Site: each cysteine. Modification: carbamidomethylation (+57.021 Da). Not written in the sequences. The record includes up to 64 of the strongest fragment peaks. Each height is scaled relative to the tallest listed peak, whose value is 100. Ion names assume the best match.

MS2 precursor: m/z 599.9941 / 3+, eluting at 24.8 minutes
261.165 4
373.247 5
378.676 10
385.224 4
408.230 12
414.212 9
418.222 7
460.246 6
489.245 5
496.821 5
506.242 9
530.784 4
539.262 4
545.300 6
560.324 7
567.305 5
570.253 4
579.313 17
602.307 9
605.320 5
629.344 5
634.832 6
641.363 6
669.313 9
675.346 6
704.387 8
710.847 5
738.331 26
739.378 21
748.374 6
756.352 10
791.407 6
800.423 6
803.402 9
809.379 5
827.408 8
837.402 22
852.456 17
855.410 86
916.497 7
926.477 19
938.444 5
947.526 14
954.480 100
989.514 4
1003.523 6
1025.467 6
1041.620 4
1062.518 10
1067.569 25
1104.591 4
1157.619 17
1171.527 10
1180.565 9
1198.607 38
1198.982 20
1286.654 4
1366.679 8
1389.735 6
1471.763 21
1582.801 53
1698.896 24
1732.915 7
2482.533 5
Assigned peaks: 1582.801 [y15-17] | 1698.896 [y16] | 1471.763 [y14] | 739.378 [y7] | 579.313 [y11^2] | 1157.619 [y11] | 852.456 [y8] | 408.230 [y4] | 418.222 [y8-17^2] | 641.363 [b6] | 800.423 [y15^2] | 634.832 [y12-18^2] | 791.407 [y15-18^2] | 530.784 [y10^2] | 989.514 [y9] | 1286.654 [y12]
Top hit: VVQGKEPAHLMSLFGGK (0.99)
Matched intensity: 27% | Backbone bonds with an ion: 10 of 16 | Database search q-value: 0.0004 | Measured neutral mass: 1796.960 Da | Order not shown by the fragments: G4-K5, M11-L13, F14-K17

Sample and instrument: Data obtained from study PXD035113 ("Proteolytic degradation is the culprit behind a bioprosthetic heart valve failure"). The material is from Homo sapiens. Digestion: trypsin. Instrument used: maXis.